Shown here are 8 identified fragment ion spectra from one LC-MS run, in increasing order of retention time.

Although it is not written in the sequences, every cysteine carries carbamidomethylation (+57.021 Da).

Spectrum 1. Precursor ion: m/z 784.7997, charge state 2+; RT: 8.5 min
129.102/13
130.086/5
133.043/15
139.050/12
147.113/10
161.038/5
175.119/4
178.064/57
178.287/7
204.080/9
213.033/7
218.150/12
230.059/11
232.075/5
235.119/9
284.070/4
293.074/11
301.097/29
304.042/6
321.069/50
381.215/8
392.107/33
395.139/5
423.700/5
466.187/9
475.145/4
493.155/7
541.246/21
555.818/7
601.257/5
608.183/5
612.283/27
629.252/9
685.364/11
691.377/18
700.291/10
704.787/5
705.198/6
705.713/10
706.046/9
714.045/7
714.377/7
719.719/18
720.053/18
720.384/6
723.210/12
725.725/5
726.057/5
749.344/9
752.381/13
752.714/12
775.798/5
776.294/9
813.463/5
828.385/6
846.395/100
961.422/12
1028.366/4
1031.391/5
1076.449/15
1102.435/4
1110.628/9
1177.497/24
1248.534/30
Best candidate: CCRDQGEEEEEK
Estimated confidence: 0.90
Identified fragments:
y1-H2O 129.102
y1-NH3 130.086
a1 133.043
y1 147.113
a2 293.074
b2 321.069
y11++ 704.787
parent-H2O++ 775.798
parent-NH3++ 776.294
y10 1248.534

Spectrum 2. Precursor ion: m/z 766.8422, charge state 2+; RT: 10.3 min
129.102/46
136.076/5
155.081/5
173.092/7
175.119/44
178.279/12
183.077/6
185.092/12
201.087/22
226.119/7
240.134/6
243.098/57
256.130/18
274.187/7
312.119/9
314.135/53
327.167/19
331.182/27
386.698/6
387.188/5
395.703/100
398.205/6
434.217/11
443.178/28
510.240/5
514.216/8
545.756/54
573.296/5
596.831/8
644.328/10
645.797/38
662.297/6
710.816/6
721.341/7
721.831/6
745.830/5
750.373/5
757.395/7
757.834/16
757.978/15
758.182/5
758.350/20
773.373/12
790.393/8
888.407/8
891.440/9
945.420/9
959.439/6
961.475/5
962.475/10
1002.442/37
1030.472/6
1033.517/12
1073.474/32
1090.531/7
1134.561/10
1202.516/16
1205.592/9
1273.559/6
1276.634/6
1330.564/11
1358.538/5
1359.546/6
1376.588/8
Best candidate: (ac)-AEAEAGGDEARCVR
Estimated confidence: 0.99
Identified fragments:
int(EA-CO) 173.092
y1 175.119
int(EA-H2O) 183.077
int(EA) 201.087
b2 243.098
y2 274.187
b3 314.135
y3 434.217
b4 443.178
y9++ 510.240
b5 514.216
y10++ 545.756
y4-NH3 573.296
y5-NH3 644.328
y12++ 645.797
parent-H2O++ 757.834
y6-NH3 773.373
y6 790.393
y7-NH3 888.407
y8-NH3 945.420
y9-NH3 1002.442
y10-NH3 1073.474
y11-NH3 1202.516
y12-NH3 1273.559

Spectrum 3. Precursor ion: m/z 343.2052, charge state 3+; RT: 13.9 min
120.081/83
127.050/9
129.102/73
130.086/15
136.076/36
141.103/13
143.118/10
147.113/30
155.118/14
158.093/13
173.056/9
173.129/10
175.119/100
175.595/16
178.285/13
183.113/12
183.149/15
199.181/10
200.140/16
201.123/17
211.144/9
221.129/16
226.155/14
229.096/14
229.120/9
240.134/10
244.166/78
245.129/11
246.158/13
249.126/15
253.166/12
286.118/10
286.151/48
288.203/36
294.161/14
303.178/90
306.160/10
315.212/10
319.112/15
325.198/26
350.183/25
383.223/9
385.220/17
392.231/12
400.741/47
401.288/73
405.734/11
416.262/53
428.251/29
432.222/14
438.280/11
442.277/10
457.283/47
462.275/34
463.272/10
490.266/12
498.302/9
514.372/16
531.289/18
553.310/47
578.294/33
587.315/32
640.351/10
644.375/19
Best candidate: NLRLDLQR
Estimated confidence: 0.99
Identified fragments:
y1-NH3 158.093
y1 175.119
a2 200.140
y2-NH3 286.151
y2 303.178
int(RLD) 385.220
y6-NH3++ 392.231
y6++ 400.741
y3 416.262
y7++ 457.283
int(LRLD) 498.302
y4 531.289
y5 644.375

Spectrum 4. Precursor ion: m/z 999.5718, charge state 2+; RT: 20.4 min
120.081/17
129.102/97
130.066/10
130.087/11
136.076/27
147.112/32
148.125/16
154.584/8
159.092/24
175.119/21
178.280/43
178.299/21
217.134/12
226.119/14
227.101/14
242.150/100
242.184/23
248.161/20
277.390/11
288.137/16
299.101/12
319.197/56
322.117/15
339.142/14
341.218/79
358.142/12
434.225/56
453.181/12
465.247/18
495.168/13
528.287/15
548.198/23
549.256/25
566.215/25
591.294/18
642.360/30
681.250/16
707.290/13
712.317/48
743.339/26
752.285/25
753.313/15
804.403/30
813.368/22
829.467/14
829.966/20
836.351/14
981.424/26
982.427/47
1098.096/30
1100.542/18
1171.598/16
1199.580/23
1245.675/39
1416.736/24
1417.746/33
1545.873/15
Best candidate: IQVIKGNPEAEIKIFGNK
Estimated confidence: 0.90
Identified fragments:
imm F 120.081
y1-H2O 129.102
y1-NH3 130.087
y1 147.112
b2 242.150
b3 341.218
y4 465.247
y15++ 829.467
y15++ 13C 829.966
y11 1245.675
y13 1416.736
y13 13C 1417.746

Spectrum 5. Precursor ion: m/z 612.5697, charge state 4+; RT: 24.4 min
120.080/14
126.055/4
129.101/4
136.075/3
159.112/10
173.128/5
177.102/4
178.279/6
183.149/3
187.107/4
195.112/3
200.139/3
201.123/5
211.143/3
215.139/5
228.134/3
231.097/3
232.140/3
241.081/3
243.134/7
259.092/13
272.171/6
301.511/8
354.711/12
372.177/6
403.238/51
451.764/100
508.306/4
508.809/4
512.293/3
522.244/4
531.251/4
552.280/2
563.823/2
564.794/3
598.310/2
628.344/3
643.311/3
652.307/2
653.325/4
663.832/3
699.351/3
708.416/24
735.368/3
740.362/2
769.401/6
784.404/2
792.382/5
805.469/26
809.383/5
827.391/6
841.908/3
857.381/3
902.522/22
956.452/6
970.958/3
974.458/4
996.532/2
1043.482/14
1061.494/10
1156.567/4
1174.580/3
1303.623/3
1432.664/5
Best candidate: SVLDHTSSFSLEELPPPVHLSR
Estimated confidence: 0.99
Identified fragments:
imm F 120.080
a2 159.112
int(SL-CO) 173.128
int(LP-CO) 183.149
b2 187.107
int(PP) 195.112
int(SL) 201.123
int(LP) 211.143
int(LE-CO) 215.139
int(EE-CO) 231.097
int(EE-H2O) 241.081
int(LE) 243.134
int(EE) 259.092
y8+++ 301.511
y6++ 354.711
int(LEE) 372.177
y7++ 403.238
y8++ 451.764
y9++ 508.306
y9++ 13C 508.809
y4 512.293
b10-H2O++ 522.244
b10++ 531.251
b5 552.280
y10-H2O++ 563.823
y11-H2O++ 628.344
b12-H2O++ 643.311
b12++ 652.307
b6 653.325
y6 708.416
b7 740.362
y7 805.469
b8-H2O 809.383
b8 827.391
y8 902.522
b9-H2O 956.452
b9 974.458
b10-H2O 1043.482
b10 1061.494
b11-H2O 1156.567
b11 1174.580
b12 1303.623
b13 1432.664

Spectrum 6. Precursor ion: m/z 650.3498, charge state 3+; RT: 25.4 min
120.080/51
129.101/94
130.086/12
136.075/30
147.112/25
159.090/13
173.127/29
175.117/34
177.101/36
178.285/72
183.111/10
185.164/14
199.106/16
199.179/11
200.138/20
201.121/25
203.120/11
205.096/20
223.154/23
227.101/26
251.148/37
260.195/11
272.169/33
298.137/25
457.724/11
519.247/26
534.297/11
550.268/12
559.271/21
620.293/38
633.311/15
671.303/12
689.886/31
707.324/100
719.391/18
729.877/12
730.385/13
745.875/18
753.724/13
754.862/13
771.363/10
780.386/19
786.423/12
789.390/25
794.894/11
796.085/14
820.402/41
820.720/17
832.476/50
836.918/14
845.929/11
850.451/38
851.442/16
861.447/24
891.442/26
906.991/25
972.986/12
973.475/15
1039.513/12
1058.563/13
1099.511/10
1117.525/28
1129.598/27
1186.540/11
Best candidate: GFSVSKLIPEALSTSQER
Estimated confidence: 0.90
Identified fragments:
imm F 120.080
y1 175.117
a2 177.101
b2 205.096
int(PEA) 298.137
y4 519.247
y10-H2O++ 550.268
y10++ 559.271
y5 620.293
y6 707.324
y7 820.402
b8 832.476
y8 891.442

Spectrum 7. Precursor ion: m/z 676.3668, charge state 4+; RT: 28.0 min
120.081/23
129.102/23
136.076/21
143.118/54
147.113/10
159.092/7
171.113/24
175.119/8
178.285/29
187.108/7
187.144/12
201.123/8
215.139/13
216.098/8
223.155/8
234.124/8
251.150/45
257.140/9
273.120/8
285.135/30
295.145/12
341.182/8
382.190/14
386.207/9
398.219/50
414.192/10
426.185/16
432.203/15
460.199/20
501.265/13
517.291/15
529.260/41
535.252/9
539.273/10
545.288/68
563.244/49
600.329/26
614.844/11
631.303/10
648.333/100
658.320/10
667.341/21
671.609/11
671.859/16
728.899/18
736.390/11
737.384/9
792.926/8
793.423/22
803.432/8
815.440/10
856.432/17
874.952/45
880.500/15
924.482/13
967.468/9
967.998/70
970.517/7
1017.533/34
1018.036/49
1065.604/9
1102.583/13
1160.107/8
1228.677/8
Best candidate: GILTNGLVSVYELDYGKHELVNIR
Estimated confidence: 0.99
Identified fragments:
imm Y 136.076
a2 143.118
b2 171.113
y1 175.119
int(TNG) 273.120
y10++ 614.844
parent-H2O++++ 671.859
y12++ 728.899
y13++ 793.423
y14++ 874.952
y7 880.500
y15++ 924.482
y16++ 967.998
y17++ 1017.533
y17++ 13C 1018.036
y19++ 1102.583
y10 1228.677

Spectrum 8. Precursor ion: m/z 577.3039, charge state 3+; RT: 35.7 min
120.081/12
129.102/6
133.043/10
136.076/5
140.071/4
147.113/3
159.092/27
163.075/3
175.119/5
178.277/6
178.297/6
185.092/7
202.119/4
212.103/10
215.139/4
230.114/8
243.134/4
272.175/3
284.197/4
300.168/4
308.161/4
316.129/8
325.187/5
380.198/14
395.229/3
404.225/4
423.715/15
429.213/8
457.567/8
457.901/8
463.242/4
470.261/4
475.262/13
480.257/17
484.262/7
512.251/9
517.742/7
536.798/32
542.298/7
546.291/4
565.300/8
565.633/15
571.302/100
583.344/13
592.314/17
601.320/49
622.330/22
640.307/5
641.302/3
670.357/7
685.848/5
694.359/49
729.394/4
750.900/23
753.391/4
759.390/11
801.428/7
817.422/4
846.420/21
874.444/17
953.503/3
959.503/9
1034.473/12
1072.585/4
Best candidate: QTLWELLSHFAQTR
Estimated confidence: 0.99
Identified fragments:
imm F 120.081
imm W 159.092
y1 175.119
a2 202.119
b2-H2O 212.103
int(TL) 215.139
b2 230.114
int(EL) 243.134
int(LW-CO) 272.175
int(LW) 300.168
int(WE) 316.129
b3-H2O 325.187
y6++ 380.198
y3 404.225
y7++ 423.715
int(LWE) 429.213
y11+++ 463.242
y4 475.262
y8++ 480.257
b4-NH3 512.251
y9++ 536.798
int(LWEL) 542.298
parent-H2O+++ 571.302
y10-H2O++ 592.314
y10++ 601.320
y5 622.330
b5-H2O 640.307
y11-NH3++ 685.848
y11++ 694.359
y12++ 750.900
b6-H2O 753.391
y6 759.390
y13++ 801.428
y7 846.420
b8-H2O 953.503
y8 959.503
y9 1072.585

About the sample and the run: The sample is from Mus musculus. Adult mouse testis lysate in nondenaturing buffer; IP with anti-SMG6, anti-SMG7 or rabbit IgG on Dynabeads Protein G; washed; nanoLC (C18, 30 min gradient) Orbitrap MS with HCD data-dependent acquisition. Enzyme used for proteolysis: trypsin. Instrument: LTQ Orbitrap Elite, HCD.